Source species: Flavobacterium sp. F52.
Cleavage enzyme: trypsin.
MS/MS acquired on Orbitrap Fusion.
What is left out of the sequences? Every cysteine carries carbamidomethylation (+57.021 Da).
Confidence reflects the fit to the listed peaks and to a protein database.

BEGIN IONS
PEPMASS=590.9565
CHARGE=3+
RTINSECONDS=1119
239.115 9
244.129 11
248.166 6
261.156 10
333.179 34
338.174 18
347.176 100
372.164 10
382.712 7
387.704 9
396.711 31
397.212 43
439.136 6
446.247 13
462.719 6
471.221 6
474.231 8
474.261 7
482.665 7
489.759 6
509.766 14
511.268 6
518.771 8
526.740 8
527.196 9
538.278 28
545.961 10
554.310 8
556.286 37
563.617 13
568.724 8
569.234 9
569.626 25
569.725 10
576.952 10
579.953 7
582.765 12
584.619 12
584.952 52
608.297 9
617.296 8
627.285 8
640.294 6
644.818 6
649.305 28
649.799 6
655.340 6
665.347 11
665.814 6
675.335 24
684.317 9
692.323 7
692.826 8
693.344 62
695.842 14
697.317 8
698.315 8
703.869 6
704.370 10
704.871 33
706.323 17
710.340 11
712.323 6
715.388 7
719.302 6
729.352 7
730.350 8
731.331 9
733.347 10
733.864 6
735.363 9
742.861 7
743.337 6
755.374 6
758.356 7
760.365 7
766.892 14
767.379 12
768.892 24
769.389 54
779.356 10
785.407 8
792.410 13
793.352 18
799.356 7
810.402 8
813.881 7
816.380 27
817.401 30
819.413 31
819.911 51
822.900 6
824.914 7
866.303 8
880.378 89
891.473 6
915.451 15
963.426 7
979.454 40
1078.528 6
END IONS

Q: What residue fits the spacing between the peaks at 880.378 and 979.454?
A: The match is valine (V): gap 99.076, residue mass 99.068.

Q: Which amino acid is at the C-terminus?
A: Residue: lysine (K).

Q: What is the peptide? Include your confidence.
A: HTIFGHVVSGM[+15.9949]DNVNK
Certainty: confident, 99%

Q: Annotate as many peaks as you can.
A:
239.115	b2
244.129	y2-NH3
261.156	y2
338.174	b6-H2O^2
347.176	b6^2
387.704	b7-H2O^2
396.711	b7^2
446.247	b8^2
474.261	y4
489.759	b9^2
538.278	b5-H2O
556.286	b5
569.626	p-CH4SO^3
584.952	p-H2O^3
608.297	y11^2
640.294	b12-H2O^2
649.305	b12^2
665.347	a6
675.335	b6-H2O
693.344	b6
697.317	b13-H2O^2
706.323	b13^2
710.340	y13^2
719.302	y6-NH3
729.352	y7-CH4SO
758.356	y14-NH3^2
766.892	y14^2
785.407	y15-CH4SO^2
792.410	b7
793.352	y7
816.380	y8-CH4SO
817.401	y15^2
880.378	y8
891.473	b8
915.451	y9-CH4SO
979.454	y9
1078.528	y10

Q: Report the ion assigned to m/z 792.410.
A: m/z 792.410 is assigned as b7, that is, the first 7 residues (HTIFGHV), charge 1+.

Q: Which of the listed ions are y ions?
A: y2, y4, y7, y8, y9, y10, y11, y13, y14 and y15.

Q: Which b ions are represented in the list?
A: b2, b5, b6, b7, b8, b9, b12 and b13.